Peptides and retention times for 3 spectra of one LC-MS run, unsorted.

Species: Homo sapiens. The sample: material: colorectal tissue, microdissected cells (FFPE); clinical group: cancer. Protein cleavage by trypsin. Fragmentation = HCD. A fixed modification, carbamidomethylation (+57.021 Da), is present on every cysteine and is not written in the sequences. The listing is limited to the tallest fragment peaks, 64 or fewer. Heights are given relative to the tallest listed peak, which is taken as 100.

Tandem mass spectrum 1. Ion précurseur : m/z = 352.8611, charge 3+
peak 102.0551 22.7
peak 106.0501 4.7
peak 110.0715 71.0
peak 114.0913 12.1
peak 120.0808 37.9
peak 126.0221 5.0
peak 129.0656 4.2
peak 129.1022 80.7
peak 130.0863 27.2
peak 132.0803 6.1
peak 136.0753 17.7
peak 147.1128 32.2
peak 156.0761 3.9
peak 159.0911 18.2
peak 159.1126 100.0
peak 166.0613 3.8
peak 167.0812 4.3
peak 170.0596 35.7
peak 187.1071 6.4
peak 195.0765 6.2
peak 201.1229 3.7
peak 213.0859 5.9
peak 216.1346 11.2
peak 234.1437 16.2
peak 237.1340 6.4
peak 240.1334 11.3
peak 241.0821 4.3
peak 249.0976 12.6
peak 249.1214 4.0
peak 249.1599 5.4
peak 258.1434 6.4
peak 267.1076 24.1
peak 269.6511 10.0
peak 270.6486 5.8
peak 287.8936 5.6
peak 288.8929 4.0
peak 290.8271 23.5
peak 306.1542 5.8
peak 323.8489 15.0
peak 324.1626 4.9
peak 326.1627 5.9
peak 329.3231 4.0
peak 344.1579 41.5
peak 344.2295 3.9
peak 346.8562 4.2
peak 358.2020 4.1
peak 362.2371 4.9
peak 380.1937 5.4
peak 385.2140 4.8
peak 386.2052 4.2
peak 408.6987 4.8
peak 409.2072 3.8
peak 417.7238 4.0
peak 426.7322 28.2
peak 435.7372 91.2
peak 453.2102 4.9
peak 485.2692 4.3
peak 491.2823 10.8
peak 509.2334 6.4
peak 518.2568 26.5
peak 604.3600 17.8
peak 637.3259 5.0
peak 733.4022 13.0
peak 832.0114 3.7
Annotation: 147.1128 (y1+), 234.1437 (y2+), 362.2371 (y3+), 491.2823 (y4+), 604.3600 (y5+), 733.4022 (y6+), 435.7372 (y7++), 290.8271 (y7+++), 485.2692 (y8++), 323.8489 (y8+++), 187.1071 (b2+), 324.1626 (b3+), 453.2102 (b4+), 129.1022 (y1-H2O+), 130.0863 (y1-NH3+), 216.1346 (y2-H2O+), 344.2295 (y3-H2O+), 358.2020 (y6-H2O++), 426.7322 (y7-H2O++), 306.1542 (b3-H2O+), 159.1126 (a2+), 346.8562 (precursor-H2O+++), 237.1340 (int VH), 240.1334 (int EK-H2O), 249.0976 (int HE-H2O), 258.1434 (int EK), 267.1076 (int HE), 380.1937 (int HEL), 509.2334 (int HELE), 102.0551 (Imm-E), 110.0715 (Imm-H)
Peptide candidates:
* SVHELEKSK, 99%
tR = 23.4 min

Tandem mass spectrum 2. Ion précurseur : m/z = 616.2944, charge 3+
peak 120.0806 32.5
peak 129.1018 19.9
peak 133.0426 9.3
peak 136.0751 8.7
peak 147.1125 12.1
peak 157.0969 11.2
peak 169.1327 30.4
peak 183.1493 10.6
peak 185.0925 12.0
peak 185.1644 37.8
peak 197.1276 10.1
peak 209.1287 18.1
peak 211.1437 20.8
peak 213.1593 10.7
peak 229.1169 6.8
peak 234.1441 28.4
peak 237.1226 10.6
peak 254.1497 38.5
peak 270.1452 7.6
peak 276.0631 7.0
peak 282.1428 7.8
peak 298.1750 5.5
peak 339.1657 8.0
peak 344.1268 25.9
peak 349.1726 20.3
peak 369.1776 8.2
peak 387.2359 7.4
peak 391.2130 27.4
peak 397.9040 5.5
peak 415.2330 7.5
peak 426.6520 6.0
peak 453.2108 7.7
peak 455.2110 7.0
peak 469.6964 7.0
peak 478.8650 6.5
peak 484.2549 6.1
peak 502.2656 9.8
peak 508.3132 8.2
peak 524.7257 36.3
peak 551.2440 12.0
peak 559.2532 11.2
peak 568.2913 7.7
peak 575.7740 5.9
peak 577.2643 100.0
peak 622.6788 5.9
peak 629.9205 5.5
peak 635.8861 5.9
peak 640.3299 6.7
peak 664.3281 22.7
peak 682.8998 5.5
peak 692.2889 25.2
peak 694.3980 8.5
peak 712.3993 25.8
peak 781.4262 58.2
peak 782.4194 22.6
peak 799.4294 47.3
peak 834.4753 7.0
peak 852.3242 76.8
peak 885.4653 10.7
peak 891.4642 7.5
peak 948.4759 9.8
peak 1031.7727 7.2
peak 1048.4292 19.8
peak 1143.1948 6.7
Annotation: 147.1125 (y1+), 234.1441 (y2+), 349.1726 (y3+), 577.2643 (y5+), 692.2889 (y6+), 852.3242 (y7+), 1048.4292 (y9+), 524.7257 (y9++), 185.0925 (b2+), 298.1750 (b3+), 508.3132 (b5+), 712.3993 (b7+), 799.4294 (b8+), 129.1018 (y1-H2O+), 559.2532 (y5-H2O+), 694.3980 (b7-H2O+), 781.4262 (b8-H2O+), 157.0969 (a2+), 169.1327 (int PV-CO), 183.1493 (int PL-CO), 197.1276 (int PV), 211.1437 (int PL), 276.0631 (int CD), 344.1268 (int DPM), 415.2330 (int PLGF), 502.2656 (int PLGFS), 120.0806 (Imm-F), 133.0426 (Imm-C(cam))
Peptide candidates:
* SPLPLGFSPVCDPMDSK, 99%
tR = 184.3 min

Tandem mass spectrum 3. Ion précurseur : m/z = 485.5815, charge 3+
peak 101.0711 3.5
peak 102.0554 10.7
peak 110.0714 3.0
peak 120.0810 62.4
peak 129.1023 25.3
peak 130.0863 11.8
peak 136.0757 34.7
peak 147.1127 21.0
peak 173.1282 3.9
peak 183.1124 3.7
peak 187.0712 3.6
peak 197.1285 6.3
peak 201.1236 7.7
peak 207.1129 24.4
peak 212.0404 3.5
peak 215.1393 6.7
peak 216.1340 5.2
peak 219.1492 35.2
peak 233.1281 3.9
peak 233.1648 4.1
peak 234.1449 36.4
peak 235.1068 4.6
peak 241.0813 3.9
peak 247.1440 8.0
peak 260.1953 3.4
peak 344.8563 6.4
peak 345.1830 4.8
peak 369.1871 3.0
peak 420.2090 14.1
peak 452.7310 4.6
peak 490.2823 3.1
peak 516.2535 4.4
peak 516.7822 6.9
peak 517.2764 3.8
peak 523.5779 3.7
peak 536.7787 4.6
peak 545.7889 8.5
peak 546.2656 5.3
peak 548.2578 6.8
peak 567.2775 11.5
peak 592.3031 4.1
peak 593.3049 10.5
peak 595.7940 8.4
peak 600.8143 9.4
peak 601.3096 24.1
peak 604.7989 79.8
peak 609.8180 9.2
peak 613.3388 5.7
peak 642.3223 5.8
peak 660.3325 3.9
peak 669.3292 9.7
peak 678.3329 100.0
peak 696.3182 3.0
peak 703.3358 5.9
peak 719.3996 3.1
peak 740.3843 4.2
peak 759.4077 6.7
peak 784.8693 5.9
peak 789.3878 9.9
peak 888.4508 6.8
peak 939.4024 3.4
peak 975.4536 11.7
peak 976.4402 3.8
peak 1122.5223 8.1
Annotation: 147.1127 (y1+), 234.1449 (y2+), 420.2090 (y4+), 567.2775 (y5+), 696.3182 (y6+), 939.4024 (y9+), 548.2578 (y10++), 604.7989 (y11++), 678.3329 (y12++), 247.1440 (b2+), 759.4077 (b7+), 888.4508 (b8+), 129.1023 (y1-H2O+), 130.0863 (y1-NH3+), 216.1340 (y2-H2O+), 595.7940 (y11-H2O++), 669.3292 (y12-H2O++), 219.1492 (a2+), 187.0712 (int GE), 102.0554 (Imm-E), 120.0810 (Imm-F)
Peptide candidates:
* VFIRGGEEFGESK, 99%
tR = 84.0 min